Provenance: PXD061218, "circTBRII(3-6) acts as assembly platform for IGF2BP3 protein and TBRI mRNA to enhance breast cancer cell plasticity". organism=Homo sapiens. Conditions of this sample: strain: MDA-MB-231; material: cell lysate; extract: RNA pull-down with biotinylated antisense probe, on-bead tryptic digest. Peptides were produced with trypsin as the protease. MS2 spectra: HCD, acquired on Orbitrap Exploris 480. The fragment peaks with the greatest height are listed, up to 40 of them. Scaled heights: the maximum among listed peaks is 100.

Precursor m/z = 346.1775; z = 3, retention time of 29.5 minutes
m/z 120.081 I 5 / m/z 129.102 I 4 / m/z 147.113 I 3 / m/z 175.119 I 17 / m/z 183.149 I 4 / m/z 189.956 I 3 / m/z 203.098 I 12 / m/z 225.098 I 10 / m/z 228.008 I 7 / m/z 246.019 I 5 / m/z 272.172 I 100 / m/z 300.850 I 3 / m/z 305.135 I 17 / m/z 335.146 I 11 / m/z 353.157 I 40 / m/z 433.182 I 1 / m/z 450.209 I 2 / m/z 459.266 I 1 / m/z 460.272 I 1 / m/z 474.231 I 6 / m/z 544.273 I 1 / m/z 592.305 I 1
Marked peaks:
175.119: y1
272.172: y2
474.231: y4
225.098: b2
353.157: b3
450.209: b4
335.146: b3-18
433.182: b4-17
Best match: HSQPLSDPR [high]
Formula: C43H69N15O15; Monoisotopic mass: 1035.5098 Da; Precursor mass error: +0.9 ppm; Intensity explained: 73%; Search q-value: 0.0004; From protein: CST complex subunit CTC1 (CTC1, Q2NKJ3); Residues: 638-646; Species: Homo sapiens; Neutral mass: 1035.511 Da